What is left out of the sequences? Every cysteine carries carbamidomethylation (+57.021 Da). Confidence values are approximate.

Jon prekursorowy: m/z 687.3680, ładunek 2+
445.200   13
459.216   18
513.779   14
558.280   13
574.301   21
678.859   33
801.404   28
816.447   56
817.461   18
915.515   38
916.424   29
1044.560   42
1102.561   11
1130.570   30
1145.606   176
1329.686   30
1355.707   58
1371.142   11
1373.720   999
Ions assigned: 816.447 y7; 915.515 y8; 1044.560 y9; 1145.606 y10; 459.216 b4; 558.280 b5; 801.404 b7; 916.424 b8; 1130.570 b10; 513.779 y9-H2O^2; 1102.561 a10; 678.859 precursor-NH3^2; 1373.720 precursor
Putative peptide: DITEVKDDLTPK
Chance of being right: 99%
Modifications: none
Calculated monoisotopic mass: 1372.7086 Da
Precursor mass error: +9.4 ppm
Intensity explained: 91%
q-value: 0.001
From protein: Uncharacterized protein (AM587_10016283, A0A0W8C9L9)
Protein positions: 9-20
Organism: Phytophthora nicotianae
Termini: one end was not made by the enzyme
Order not fixed by the main ion series: D1-I2, K6-D7, L9-T10, P11-K12

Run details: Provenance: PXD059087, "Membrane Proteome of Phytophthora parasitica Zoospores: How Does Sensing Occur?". This sample is of Phytophthora nicotianae origin. Experimental condition: material: zoospore flagella membrane fraction; time: zoospore stage; medium: V8 liquid medium, then 2% water agar for 7 days, zoospores released in water; extract: membrane-enriched (Mem-PER), SDS-PAGE gel band in-gel tryptic digest. Proteins were subjected to digestion with trypsin. Source instrument: timsTOF Pro.